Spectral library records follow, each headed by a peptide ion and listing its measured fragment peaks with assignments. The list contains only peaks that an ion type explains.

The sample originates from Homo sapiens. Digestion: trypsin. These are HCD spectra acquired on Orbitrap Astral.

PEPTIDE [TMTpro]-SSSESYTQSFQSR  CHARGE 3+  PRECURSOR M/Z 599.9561
120.080 8 F immonium
136.075 100 Y immonium
217.080 10 int SE
262.150 24 y2
373.184 12 y3-NH3
390.208 21 y3
537.277 18 y4
538.314 17 a3
566.308 21 b3
624.308 63 y5
667.353 12 a4
695.350 43 b4
734.356 14 y6-H2O
752.366 45 y6
754.389 8 a5
764.375 23 b5-H2O
782.385 26 b5
836.385 11 y7-NH3
853.418 27 y7
Probability: 99%

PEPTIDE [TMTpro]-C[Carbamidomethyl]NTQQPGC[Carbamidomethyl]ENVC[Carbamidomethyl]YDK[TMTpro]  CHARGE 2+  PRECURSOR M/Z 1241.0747
451.318 71 y1
566.346 40 y2
680.334 25 b3
773.348 11 y10(2+)
780.391 11 a4
790.386 34 b4-H2O
808.391 28 b4
889.432 56 y4
936.448 100 b5
1545.702 27 y10
1655.755 12 y11-H2O
1915.795 17 b13
Probability: 99%